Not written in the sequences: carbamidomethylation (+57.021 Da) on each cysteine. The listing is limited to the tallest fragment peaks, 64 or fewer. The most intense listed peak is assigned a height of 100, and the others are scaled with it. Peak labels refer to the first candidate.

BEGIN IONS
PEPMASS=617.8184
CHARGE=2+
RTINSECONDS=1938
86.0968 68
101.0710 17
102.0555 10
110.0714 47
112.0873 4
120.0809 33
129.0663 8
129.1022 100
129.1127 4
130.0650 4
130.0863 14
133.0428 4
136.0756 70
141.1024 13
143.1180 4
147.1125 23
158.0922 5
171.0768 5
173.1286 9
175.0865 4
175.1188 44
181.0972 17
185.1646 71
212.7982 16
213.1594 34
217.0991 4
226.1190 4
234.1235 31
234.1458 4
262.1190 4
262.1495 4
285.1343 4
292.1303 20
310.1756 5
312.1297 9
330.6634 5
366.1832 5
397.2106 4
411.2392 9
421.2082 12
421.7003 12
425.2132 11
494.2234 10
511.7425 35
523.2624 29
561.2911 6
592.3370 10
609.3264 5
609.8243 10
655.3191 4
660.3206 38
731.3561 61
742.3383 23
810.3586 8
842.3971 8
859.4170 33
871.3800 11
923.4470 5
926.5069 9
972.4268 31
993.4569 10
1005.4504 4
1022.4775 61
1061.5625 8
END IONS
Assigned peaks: y1 at 175.12 | y2 at 262.15 | y4 at 523.26 | y5 at 660.32 | y5²⁺ at 330.66 | y6 at 731.36 | y6²⁺ at 366.18 | y7 at 859.42 | y8 at 1022.48 | y8²⁺ at 511.74 | b2 at 213.16 | y1-NH3 at 158.09 | y7-NH3 at 842.40 | y7-H2O²⁺ at 421.21 | y7-NH3²⁺ at 421.70 | y8-NH3 at 1005.45 | a2 at 185.16 | internal-HF at 285.13 | internal-YQ at 292.13 | Imm-L/I at 86.10 | Imm-Q at 101.07 | Imm-H at 110.07 | Imm-R-NH3 at 112.09 | Imm-F at 120.08 | Imm-R at 129.11 | Imm-Y at 136.08
Possible sequences:
1. LVYQAHFNSR (99%)
Calculated monoisotopic mass: 1233.6255 Da | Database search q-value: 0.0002 | Neutral mass: 1233.622 Da
Likely interfering peptide: NFTESTESYR (2+), giving b2 at 262.12 | y3 at 425.21 | y6 at 742.34 | y7 at 871.38 | y8 at 972.43

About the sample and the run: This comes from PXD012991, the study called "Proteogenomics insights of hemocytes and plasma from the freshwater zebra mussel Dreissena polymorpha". The sample originates from Dreissena polymorpha. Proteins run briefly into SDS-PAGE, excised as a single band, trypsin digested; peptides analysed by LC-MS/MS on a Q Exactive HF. Proteins were cut into peptides with trypsin.